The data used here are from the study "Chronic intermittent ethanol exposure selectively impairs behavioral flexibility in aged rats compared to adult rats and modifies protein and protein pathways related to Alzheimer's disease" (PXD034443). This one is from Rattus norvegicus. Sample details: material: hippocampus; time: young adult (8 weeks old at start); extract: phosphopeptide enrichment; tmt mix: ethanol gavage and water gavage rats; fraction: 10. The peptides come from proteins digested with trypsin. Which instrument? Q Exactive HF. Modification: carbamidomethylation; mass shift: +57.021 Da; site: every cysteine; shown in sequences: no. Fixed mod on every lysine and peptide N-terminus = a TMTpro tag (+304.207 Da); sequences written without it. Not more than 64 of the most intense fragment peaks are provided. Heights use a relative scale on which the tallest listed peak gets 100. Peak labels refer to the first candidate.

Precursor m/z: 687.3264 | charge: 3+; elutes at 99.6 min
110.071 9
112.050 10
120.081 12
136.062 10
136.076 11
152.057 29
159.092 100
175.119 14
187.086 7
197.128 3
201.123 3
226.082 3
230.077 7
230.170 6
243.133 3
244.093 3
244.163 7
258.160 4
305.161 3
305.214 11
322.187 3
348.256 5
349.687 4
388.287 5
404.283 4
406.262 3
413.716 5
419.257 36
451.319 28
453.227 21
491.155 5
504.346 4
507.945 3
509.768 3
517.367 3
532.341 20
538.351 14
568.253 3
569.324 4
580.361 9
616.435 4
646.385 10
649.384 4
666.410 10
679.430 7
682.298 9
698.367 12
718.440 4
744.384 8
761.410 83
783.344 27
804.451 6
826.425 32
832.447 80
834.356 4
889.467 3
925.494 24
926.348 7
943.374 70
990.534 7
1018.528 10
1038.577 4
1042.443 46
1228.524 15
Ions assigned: 159.092 is immonium W, 761.410 is b4, 832.447 is b5, 943.374 is y7, 1042.443 is y8, 419.257 is b1, 783.344 is y6, 453.227 is y3, 532.341 is b2, 1228.524 is y9, 175.119 is y1, 120.081 is immonium F, 305.214 is tag ion, 646.385 is b3, 1018.528 is b6, 682.298 is y5, 744.384 is b4-17, 230.077 is int(ND), 990.534 is a6, 926.348 is y7-17, 804.451 is a5, 491.155 is int(CTND), 504.346 is a2, 322.187 is y2, 305.161 is y2-17, 568.253 is y4
Likeliest peptide: NINDAWVCTNDMFR
Assignment confidence: very strong
Modified residues: only the fixed ones
Elemental formula: C82[13C]7H135N23[15N]2O27S2
Precursor mass error: -0.1 ppm
Share of listed intensity explained: 67%
Bond coverage: 13 of 13
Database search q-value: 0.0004
Measured neutral mass: 2058.957 Da